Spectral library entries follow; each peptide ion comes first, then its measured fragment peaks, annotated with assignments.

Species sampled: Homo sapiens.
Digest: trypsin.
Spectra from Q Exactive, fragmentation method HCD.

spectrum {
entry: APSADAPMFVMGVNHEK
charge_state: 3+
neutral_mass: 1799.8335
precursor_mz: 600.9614
Product m/z | RelativeIntensity | Annotation
:-: | :-: | :-:
129.103 | 0.096 | y1-H2O
130.068 | 0.031 | y2-NH3^2+
130.088 | 0.030 | y1-NH3
133.043 | 0.032 | 
136.077 | 0.037 | 
141.103 | 0.125 | a2
147.115 | 0.045 | y1
157.100 | 0.075 | 
159.096 | 0.092 | 
169.099 | 0.083 | b2
175.120 | 0.090 | 
186.090 | 0.032 | 
204.137 | 0.046 | 
212.039 | 0.050 | 
215.112 | 0.053 | 
219.153 | 0.038 | 
227.068 | 0.048 | 
229.108 | 0.041 | 
230.080 | 0.041 | 
243.109 | 0.147 | 
244.173 | 0.045 | 
245.080 | 0.034 | 
271.142 | 0.030 | internal GVN
274.109 | 0.068 | 
292.660 | 0.048 | 
297.160 | 0.074 | 
304.165 | 0.033 | 
314.188 | 0.090 | 
324.139 | 0.030 | 
341.113 | 0.041 | 
342.179 | 0.099 | y6^2+
345.155 | 0.037 | 
357.712 | 0.085 | 
359.122 | 0.030 | 
362.188 | 0.078 | 
371.158 | 0.085 | internal PSAD
372.230 | 0.296 | 
390.181 | 0.114 | 
393.226 | 0.060 | 
403.233 | 0.043 | 
407.704 | 0.036 | y7^2+
413.221 | 0.056 | y3
423.207 | 0.069 | 
442.194 | 0.089 | b5
443.217 | 0.033 | 
444.228 | 0.068 | 
461.258 | 0.076 | 
471.244 | 0.034 | 
487.260 | 0.031 | 
489.255 | 0.043 | 
494.280 | 0.199 | 
499.210 | 0.063 | 
513.230 | 0.085 | b6
527.251 | 0.060 | y4
537.248 | 0.062 | 
539.249 | 0.061 | internal PSADAP
583.236 | 0.141 | 
583.755 | 0.040 | 
584.312 | 0.263 | 
585.308 | 0.064 | 
592.812 | 0.032 | 
617.368 | 0.032 | 
626.334 | 0.033 | y5
644.814 | 0.069 | y11^2+
645.303 | 0.068 | 
657.347 | 0.282 | 
665.318 | 0.038 | 
666.337 | 0.036 | y6-NH3
668.295 | 0.046 | 
670.294 | 0.044 | 
683.353 | 0.307 | y6
696.398 | 0.034 | 
697.389 | 0.072 | 
714.422 | 1.000 | 
741.334 | 0.137 | b8
751.316 | 0.034 | 
757.455 | 0.040 | 
779.347 | 0.032 | 
788.352 | 0.078 | 
797.375 | 0.075 | y7-NH3
808.357 | 0.031 | y15-NH3^2+
814.401 | 0.338 | y7
815.390 | 0.144 | 
817.368 | 0.062 | 
843.430 | 0.096 | 
861.493 | 0.394 | 
888.386 | 0.096 | b9
889.428 | 0.042 | 
913.474 | 0.127 | y8
914.451 | 0.066 | 
932.509 | 0.094 | 
957.464 | 0.036 | 
989.526 | 0.055 | 
994.415 | 0.065 | 
1046.567 | 0.147 | 
1060.528 | 0.069 | y9
1061.545 | 0.052 | 
1103.595 | 0.296 | 
1288.605 | 0.069 | y11
1289.593 | 0.042 | 
}
Estimated confidence: confident, 99%

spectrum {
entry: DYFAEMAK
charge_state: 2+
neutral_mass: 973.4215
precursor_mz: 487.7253
Product m/z | RelativeIntensity | Annotation
:-: | :-: | :-:
70.066 | 0.176 | 
72.082 | 0.143 | 
74.060 | 0.033 | 
84.045 | 0.068 | immonium E-H2O
84.082 | 0.108 | immonium K-NH3
85.040 | 0.026 | 
86.098 | 1.000 | 
88.041 | 0.050 | a1
101.072 | 0.022 | 
102.056 | 0.105 | immonium E
104.053 | 0.033 | immonium M
110.073 | 0.052 | 
117.066 | 0.023 | 
120.082 | 0.290 | immonium F
121.084 | 0.022 | immonium F M+1
129.067 | 0.034 | 
129.104 | 0.236 | y1-H2O
130.087 | 0.096 | y1-NH3
131.119 | 0.024 | 
136.077 | 0.157 | immonium Y
141.066 | 0.025 | 
143.118 | 0.038 | 
145.063 | 0.047 | 
147.115 | 0.253 | y1
157.098 | 0.027 | 
157.134 | 0.022 | 
169.099 | 0.023 | 
171.114 | 0.023 | 
173.093 | 0.022 | 
173.128 | 0.046 | 
175.122 | 0.075 | 
183.113 | 0.076 | 
183.150 | 0.029 | 
185.093 | 0.030 | 
191.083 | 0.030 | 
197.131 | 0.185 | 
200.141 | 0.033 | y2-H2O
201.087 | 0.031 | 
201.125 | 0.085 | y2-NH3
206.084 | 0.025 | 
212.026 | 0.034 | 
213.090 | 0.030 | 
215.142 | 0.351 | 
216.099 | 0.036 | 
217.084 | 0.054 | 
218.152 | 0.084 | y2
219.115 | 0.045 | 
225.128 | 0.061 | 
228.137 | 0.045 | 
233.095 | 0.051 | 
233.165 | 0.037 | 
243.139 | 0.065 | 
245.078 | 0.061 | 
251.106 | 0.661 | a2
258.152 | 0.049 | 
260.200 | 0.138 | 
268.130 | 0.031 | 
274.120 | 0.022 | 
275.173 | 0.032 | 
279.101 | 0.080 | b2
294.148 | 0.058 | 
312.160 | 0.055 | 
323.178 | 0.030 | 
329.185 | 0.027 | 
331.236 | 0.029 | 
332.126 | 0.040 | 
348.157 | 0.085 | 
349.196 | 0.084 | y3
351.167 | 0.084 | 
351.699 | 0.029 | 
357.711 | 0.036 | 
369.179 | 0.060 | 
418.266 | 0.031 | 
442.197 | 0.026 | 
455.228 | 0.038 | 
460.228 | 0.033 | y4-H2O
470.228 | 0.058 | 
475.294 | 0.301 | 
478.240 | 0.048 | y4
479.212 | 0.027 | p-NH3^2+
504.281 | 0.032 | 
517.303 | 0.053 | 
549.278 | 0.151 | y5
550.266 | 0.035 | 
555.395 | 0.045 | 
583.274 | 0.047 | 
588.384 | 0.074 | 
600.335 | 0.027 | 
617.357 | 0.030 | 
630.396 | 0.049 | 
645.404 | 0.120 | 
646.390 | 0.033 | 
696.347 | 0.215 | y6
701.397 | 0.068 | 
702.401 | 0.075 | 
714.406 | 0.050 | 
732.434 | 0.242 | 
773.399 | 0.027 | 
860.433 | 0.037 | 
861.454 | 0.042 | 
}
Estimated confidence: confident, 99%

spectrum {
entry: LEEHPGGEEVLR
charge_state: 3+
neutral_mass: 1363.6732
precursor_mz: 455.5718
Product m/z | RelativeIntensity | Annotation
:-: | :-: | :-:
95.157 | 0.042 | 
95.171 | 0.027 | 
101.072 | 0.026 | 
102.056 | 0.125 | immonium E
104.055 | 0.028 | 
110.073 | 0.537 | immonium H
110.090 | 0.025 | 
120.082 | 0.048 | 
127.088 | 0.029 | internal PG-CO
129.069 | 0.016 | 
129.104 | 0.203 | 
130.088 | 0.047 | 
136.077 | 0.159 | 
143.120 | 0.027 | 
147.115 | 0.082 | 
155.084 | 0.031 | internal PG
156.080 | 0.040 | 
157.099 | 0.018 | 
158.096 | 0.028 | y1-NH3
166.062 | 0.021 | 
166.089 | 0.024 | 
169.136 | 0.039 | 
173.132 | 0.027 | 
175.122 | 0.182 | y1
178.136 | 0.021 | 
185.167 | 0.096 | internal VL-CO
187.113 | 0.016 | 
197.132 | 0.058 | 
201.090 | 0.017 | 
213.092 | 0.024 | 
213.163 | 0.018 | internal VL
215.142 | 0.200 | a2
221.105 | 0.094 | 
235.120 | 0.062 | internal HP
239.118 | 0.031 | internal EH-CO
243.137 | 0.070 | b2
244.169 | 0.057 | 
249.102 | 0.165 | internal EH-H2O
250.089 | 0.029 | 
253.100 | 0.023 | 
267.112 | 0.221 | internal EH
268.120 | 0.017 | 
272.177 | 0.030 | 
273.135 | 0.020 | 
288.209 | 0.069 | y2
295.108 | 0.019 | 
301.126 | 0.016 | 
303.221 | 0.021 | 
334.186 | 0.021 | 
350.150 | 0.053 | 
359.210 | 0.019 | 
360.134 | 0.021 | 
368.155 | 0.016 | 
378.146 | 0.175 | internal EEH-H2O
387.273 | 0.073 | y3
396.155 | 0.211 | internal EEH
397.165 | 0.031 | 
428.735 | 0.186 | y8^2+
463.763 | 0.023 | 
468.768 | 0.017 | 
469.900 | 0.017 | 
472.296 | 0.019 | 
479.245 | 0.016 | 
481.241 | 0.030 | 
488.257 | 0.103 | y9-H2O^2+
497.266 | 0.112 | y9^2+
509.244 | 0.034 | b4
516.327 | 0.087 | 
529.300 | 0.017 | 
537.749 | 0.017 | 
545.286 | 0.017 | 
552.791 | 0.037 | 
559.300 | 0.029 | 
561.271 | 0.021 | 
561.789 | 0.034 | y10^2+
569.266 | 0.018 | internal PGGEEV
587.797 | 0.021 | 
589.272 | 0.020 | 
599.300 | 0.021 | 
608.292 | 0.028 | 
608.802 | 0.021 | 
617.302 | 0.218 | y11-H2O^2+
624.324 | 0.022 | 
626.311 | 0.168 | y11^2+
632.337 | 0.039 | 
632.843 | 0.064 | 
645.365 | 0.025 | y5
695.337 | 0.016 | 
702.384 | 0.079 | y6
704.326 | 0.020 | 
710.375 | 0.027 | 
736.330 | 0.021 | 
759.408 | 0.226 | y7
811.438 | 0.017 | 
829.451 | 0.020 | 
838.435 | 0.045 | 
856.463 | 1.000 | y8
978.431 | 0.021 | b9
993.500 | 0.023 | 
1107.506 | 0.017 | 
}
Estimated confidence: confident, 99%